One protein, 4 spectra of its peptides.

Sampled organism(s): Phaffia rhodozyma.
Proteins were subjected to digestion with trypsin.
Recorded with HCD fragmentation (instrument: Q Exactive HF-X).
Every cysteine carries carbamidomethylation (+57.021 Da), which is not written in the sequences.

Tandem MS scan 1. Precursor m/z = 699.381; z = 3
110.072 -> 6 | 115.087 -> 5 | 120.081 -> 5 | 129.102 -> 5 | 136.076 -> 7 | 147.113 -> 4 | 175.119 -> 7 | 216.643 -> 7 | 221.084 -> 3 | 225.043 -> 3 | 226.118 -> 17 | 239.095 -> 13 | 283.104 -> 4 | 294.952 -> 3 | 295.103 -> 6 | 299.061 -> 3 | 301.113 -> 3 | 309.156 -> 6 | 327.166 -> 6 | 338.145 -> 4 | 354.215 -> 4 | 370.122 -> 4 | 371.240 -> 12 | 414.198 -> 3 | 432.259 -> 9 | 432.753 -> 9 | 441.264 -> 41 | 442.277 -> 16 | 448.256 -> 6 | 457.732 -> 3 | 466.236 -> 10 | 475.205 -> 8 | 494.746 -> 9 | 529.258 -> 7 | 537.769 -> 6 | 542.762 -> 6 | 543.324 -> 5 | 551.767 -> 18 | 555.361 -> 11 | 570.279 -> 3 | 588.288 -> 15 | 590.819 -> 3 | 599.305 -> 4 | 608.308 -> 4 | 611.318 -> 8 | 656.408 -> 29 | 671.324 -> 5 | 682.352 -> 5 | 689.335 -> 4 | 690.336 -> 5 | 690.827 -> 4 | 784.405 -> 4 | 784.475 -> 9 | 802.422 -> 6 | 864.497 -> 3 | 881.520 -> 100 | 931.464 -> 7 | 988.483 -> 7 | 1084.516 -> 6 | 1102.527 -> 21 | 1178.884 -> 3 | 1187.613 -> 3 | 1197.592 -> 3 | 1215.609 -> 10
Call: EAHHITLEGNIPQTLAPVR
Confidence: 99%
Matched peaks: 110.072: Imm-H | 175.119: y1 | 226.118: int PQ | 283.104: int EGN-H2O | 301.113: int EGN | 309.156: int PQT-H2O | 327.166: int PQT | 338.145: b3 | 354.215: y3-NH3 | 371.240: y3 | 414.198: int LEGN | 432.259: y8-H2O^2 | 432.753: y8-NH3^2 | 441.264: y8^2 | 442.277: y4 | 466.236: b8^2 | 475.205: b4 | 494.746: b9^2 | 542.762: b10-H2O^2 | 551.767: b10^2 | 555.361: y5 | 570.279: b5-H2O | 588.288: b5 | 599.305: b11-H2O^2 | 608.308: b11^2 | 656.408: y6 | 671.324: b6-H2O | 689.335: b6 | 784.405: b7-H2O | 802.422: b7 | 864.497: y8-NH3 | 881.520: y8 | 931.464: b8 | 988.483: b9 | 1084.516: b10-H2O | 1102.527: b10 | 1187.613: a11 | 1197.592: b11-H2O | 1215.609: b11

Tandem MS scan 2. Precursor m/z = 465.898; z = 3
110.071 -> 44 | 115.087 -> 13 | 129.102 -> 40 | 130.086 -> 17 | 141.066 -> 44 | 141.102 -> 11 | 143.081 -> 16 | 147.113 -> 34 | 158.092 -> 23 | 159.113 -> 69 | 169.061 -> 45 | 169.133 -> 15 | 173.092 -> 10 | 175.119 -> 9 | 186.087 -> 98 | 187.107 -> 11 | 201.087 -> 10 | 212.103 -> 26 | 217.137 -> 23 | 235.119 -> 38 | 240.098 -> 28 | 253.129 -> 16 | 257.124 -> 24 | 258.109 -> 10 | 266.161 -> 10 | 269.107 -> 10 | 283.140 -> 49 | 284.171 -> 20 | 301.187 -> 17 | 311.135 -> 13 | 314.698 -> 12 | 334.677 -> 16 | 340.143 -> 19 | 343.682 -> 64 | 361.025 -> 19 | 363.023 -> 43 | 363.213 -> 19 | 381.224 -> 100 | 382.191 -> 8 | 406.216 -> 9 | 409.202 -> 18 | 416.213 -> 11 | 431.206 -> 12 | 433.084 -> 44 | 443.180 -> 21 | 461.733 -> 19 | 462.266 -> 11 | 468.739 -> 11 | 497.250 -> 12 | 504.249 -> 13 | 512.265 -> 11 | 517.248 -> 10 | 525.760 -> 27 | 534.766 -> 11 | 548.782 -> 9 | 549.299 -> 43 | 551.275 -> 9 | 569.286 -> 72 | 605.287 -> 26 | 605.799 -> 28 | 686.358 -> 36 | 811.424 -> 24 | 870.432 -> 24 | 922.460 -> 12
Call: ANAAEQK(gg)GMPHK
Confidence: 99%
Matched peaks: 110.071: Imm-H | 115.087: int AA-CO | 129.102: y1-H2O | 130.086: y1-NH3 | 143.081: int AA | 147.113: y1 | 158.092: a2 | 169.061: b2-NH3 | 173.092: int AE-CO | 186.087: b2 | 201.087: int AE | 235.119: int PH | 240.098: b3-NH3 | 257.124: b3 | 258.109: int EQ | 266.161: y2-H2O | 284.171: y2 | 311.135: b4-NH3 | 363.213: y3-H2O | 381.224: y3 | 406.216: y6^2 | 431.206: int K(gg)GM | 461.733: y7-NH3^2 | 512.265: y4 | 525.760: y8-H2O^2 | 534.766: y8^2 | 569.286: y5 | 605.799: y10^2 | 811.424: y6 | 922.460: y7-NH3

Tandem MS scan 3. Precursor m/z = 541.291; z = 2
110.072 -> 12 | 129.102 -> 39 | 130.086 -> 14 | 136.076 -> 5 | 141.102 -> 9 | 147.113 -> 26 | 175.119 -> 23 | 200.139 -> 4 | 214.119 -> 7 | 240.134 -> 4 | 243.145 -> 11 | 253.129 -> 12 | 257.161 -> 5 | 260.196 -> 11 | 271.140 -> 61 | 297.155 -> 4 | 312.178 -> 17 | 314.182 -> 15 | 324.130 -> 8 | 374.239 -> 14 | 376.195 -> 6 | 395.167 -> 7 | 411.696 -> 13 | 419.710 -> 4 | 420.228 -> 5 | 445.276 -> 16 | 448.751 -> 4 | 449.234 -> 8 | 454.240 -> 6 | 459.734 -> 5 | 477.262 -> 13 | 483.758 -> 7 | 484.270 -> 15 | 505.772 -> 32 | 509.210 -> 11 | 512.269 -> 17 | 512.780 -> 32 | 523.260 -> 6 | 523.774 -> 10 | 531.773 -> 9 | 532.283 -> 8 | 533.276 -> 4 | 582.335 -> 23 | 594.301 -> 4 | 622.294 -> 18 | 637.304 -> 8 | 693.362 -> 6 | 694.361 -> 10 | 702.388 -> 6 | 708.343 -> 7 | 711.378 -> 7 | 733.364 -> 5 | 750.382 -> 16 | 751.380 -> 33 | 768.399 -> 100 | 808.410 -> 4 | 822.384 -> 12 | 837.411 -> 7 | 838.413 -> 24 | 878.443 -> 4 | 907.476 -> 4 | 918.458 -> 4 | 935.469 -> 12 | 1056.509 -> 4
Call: AK(gg)GEHANLK
Confidence: 99%
Matched peaks: 110.072: Imm-H | 129.102: y1-H2O | 130.086: y1-NH3 | 147.113: y1 | 260.196: y2 | 297.155: b2-NH3 | 314.182: b2 | 324.130: int GEH | 374.239: y3 | 395.167: int GEHA | 411.696: b7^2 | 445.276: y4 | 505.772: y8^2 | 532.283: precursor-H2O^2 | 582.335: y5 | 637.304: b5 | 693.362: y6-H2O | 708.343: b6 | 711.378: y6 | 750.382: y7-H2O | 768.399: y7 | 822.384: b7 | 907.476: a8 | 935.469: b8

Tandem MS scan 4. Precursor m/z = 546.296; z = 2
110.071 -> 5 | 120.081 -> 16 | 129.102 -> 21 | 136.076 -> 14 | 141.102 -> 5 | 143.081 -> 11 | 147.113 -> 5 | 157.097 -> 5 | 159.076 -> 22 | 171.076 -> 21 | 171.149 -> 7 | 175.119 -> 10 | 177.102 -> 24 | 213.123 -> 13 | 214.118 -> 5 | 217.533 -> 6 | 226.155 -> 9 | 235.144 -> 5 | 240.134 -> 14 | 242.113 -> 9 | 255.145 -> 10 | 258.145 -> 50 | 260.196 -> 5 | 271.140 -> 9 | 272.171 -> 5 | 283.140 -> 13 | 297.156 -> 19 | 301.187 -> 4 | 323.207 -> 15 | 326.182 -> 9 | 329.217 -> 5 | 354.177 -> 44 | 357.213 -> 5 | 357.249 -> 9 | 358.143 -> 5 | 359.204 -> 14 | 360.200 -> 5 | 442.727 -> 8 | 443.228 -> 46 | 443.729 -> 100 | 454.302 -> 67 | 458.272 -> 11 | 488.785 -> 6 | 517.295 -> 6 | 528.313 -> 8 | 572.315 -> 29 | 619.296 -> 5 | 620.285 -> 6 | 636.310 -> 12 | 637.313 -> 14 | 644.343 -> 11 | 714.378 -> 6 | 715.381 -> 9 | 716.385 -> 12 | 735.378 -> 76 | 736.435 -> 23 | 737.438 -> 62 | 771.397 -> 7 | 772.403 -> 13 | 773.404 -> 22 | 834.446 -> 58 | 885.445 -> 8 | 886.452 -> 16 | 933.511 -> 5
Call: TGVVYNVSPR
Confidence: 99%
Matched peaks: 136.076: Imm-Y | 159.076: b2 | 175.119: y1 | 240.134: b3-H2O | 255.145: y2-NH3 | 258.145: b3 | 272.171: y2 | 329.217: a4 | 357.213: b4 | 359.204: y3 | 458.272: y4 | 572.315: y5 | 715.381: b7-H2O | 735.378: y6 | 834.446: y7 | 933.511: y8

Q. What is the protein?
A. 60s ribosomal protein l21 (A0A0F7SSC6).

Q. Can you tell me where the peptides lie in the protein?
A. ANAAEQKGMPHK (44-55), TGVVYNVSPR (61-70), AKGEHANLK (121-129), EAHHITLEGNIPQTLAPVR (137-155).

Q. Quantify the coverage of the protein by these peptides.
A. The peptides cover 50 of the 160 residues, i.e. 31%.